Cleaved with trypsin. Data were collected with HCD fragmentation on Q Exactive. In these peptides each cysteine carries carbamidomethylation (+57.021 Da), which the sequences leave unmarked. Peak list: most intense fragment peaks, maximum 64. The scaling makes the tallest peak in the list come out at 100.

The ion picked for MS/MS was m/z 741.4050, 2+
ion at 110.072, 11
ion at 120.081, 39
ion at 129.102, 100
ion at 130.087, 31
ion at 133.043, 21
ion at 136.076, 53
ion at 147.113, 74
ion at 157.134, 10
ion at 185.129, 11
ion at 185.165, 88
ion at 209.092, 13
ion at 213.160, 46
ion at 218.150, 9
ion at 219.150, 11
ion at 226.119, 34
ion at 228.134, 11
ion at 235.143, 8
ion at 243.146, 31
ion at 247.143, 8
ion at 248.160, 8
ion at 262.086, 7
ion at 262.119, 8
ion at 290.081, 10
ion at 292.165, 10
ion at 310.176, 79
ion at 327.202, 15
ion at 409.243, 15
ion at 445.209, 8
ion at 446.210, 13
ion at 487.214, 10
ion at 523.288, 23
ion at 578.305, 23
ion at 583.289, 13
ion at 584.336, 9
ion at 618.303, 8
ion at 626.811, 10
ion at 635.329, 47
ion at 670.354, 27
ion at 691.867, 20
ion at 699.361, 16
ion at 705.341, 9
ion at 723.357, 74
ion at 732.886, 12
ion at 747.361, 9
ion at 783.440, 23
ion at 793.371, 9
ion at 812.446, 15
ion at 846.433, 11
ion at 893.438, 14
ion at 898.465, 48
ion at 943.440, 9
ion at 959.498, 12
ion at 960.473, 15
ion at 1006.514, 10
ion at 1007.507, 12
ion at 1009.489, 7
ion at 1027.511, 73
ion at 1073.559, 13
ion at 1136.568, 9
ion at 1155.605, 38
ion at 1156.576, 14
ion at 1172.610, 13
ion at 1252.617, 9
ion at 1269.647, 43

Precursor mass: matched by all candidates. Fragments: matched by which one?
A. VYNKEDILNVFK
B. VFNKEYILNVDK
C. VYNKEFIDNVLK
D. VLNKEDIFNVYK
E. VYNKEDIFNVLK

(D)

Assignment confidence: 0.99
Labelled peaks:
ion	m/z
immonium F	120.081
y1-H2O	129.102
y1-NH3	130.087
immonium Y	136.076
y1	147.113
a2	185.165
b2	213.160
int. LN	228.134
int. NK	243.146
int. FN	262.119
y2-H2O	292.165
y2	310.176
b3	327.202
y3	409.243
int. NKED	487.214
y4	523.288
y9(2+)	578.305
b5	584.336
y10-NH3(2+)	626.811
y10(2+)	635.329
y5	670.354
y11(2+)	691.867
b6	699.361
parent-NH3(2+)	732.886
y6	783.440
b7	812.446
y7	898.465
y8-H2O	1009.489
y8	1027.511
b9	1073.559
y9	1155.605
y10-NH3	1252.617
y10	1269.647